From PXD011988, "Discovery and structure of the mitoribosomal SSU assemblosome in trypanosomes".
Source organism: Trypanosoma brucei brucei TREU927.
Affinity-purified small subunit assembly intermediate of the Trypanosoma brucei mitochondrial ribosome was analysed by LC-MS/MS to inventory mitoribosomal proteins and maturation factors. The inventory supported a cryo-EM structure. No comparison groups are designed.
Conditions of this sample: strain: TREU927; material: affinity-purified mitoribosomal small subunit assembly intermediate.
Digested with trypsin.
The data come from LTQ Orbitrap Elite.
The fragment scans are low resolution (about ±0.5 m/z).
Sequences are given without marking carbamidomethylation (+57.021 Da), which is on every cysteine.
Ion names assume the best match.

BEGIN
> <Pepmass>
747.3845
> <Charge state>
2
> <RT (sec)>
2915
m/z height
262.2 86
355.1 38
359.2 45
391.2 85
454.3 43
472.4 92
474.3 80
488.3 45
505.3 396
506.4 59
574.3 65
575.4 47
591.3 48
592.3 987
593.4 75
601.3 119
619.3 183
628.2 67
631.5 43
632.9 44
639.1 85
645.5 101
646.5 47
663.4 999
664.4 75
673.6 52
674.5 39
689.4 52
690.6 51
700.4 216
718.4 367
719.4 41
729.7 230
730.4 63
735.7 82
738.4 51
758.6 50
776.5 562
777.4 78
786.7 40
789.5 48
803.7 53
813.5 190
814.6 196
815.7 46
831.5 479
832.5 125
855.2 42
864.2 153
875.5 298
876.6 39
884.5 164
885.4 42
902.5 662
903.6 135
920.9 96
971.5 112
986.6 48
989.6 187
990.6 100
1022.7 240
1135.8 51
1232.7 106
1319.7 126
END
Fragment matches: {"262.2": "y2", "391.2": "y3", "505.3": "y4", "592.3": "y5", "663.4": "y6", "776.5": "y7", "875.5": "y8", "1022.7": "y9", "1135.8": "y10", "632.9": "y11++", "359.2": "b4", "472.4": "b5", "619.3": "b6", "718.4": "b7", "831.5": "b8", "902.5": "b9", "989.6": "b10", "1232.7": "b12", "1319.7": "b13", "488.3": "y4-NH3", "574.3": "y5-H2O", "758.6": "y7-H2O", "454.3": "b5-H2O", "601.3": "b6-H2O", "700.4": "b7-H2O", "813.5": "b8-H2O", "884.5": "b9-H2O", "971.5": "b10-H2O", "591.3": "a6", "738.4": "prec-H2O++", "506.4": "y4 iso1", "593.4": "y5 iso1", "664.4": "y6 iso1", "719.4": "b7 iso1", "777.4": "y7 iso1", "832.5": "b8 iso1", "876.6": "y8 iso1", "885.4": "b9-H2O iso1", "903.6": "b9 iso1", "990.6": "b10 iso1"}
Assignment: SAAELFVLASNESR [very strong]
Modified residues: none
Calculated monoisotopic mass: 1492.7522 Da
Error: +1.5 ppm
Matched intensity: 81%
Backbone bonds with an ion: 11 of 13
Protein match: Rhodanese domain-containing protein (Tb09.160.5050, Q38EP7)
Residues: 97-110
Species: Trypanosoma brucei
Neutral mass: 1492.754 Da